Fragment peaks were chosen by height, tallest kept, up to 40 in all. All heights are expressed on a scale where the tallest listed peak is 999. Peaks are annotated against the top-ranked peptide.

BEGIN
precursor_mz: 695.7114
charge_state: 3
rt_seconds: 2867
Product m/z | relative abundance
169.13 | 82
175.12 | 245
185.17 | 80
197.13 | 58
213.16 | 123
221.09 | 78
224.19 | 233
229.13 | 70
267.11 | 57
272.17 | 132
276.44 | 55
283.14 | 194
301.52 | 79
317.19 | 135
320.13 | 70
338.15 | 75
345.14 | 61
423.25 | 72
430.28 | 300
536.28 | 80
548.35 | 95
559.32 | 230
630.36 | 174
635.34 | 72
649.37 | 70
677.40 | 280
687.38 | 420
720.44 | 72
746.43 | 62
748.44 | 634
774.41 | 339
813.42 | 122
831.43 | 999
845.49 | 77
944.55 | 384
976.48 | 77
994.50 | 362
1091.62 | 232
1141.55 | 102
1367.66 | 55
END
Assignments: y1 = 175.12, y3 = 317.19, y4 = 430.28, y5 = 559.32, y6 = 630.36, y7 = 687.38, y8 = 774.41, y9 = 831.43, y10 = 994.50, y11 = 1141.55, b2 = 213.16, b5 = 548.35, b6 = 677.40, b7 = 748.44, b8 = 845.49, b8++ = 423.25, b9 = 944.55, b10 = 1091.62, y2-NH3 = 229.13, y9-H2O = 813.42, y10-H2O = 976.48, a2 = 185.17, a7 = 720.44, internal PV-CO = 169.13, internal PV = 197.13, internal YG = 221.09, internal HE = 267.11, internal HEA-H2O = 320.13, internal HEA = 338.15, internal SGAE = 345.14
Hits:
1. LVVVHEAPVFYGSGAEIAAR (almost certain)
Molecular formula: C96H149N25O27 | Share of listed intensity explained: 86% | Cleavages seen: 15 of 19 | Source protein: 3-methyl-2-oxobutanoate dehydrogenase (2-methylpropanoyl-transferring) (OGH68_18970, A0ABY6I8M9) | Organism: Streptomyces peucetius | Stretches of unproven order: L1-V2, V3-H5

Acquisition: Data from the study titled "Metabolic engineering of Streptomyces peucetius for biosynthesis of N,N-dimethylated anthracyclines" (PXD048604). Origin (species): Streptomyces peucetius subsp. caesius. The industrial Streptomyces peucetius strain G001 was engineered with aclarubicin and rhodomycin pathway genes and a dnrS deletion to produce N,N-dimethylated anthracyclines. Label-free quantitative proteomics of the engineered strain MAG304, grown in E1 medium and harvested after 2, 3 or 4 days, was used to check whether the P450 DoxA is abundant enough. Proteins were proteolysed with trypsin. Instrument and fragmentation method: Q Exactive HF, HCD.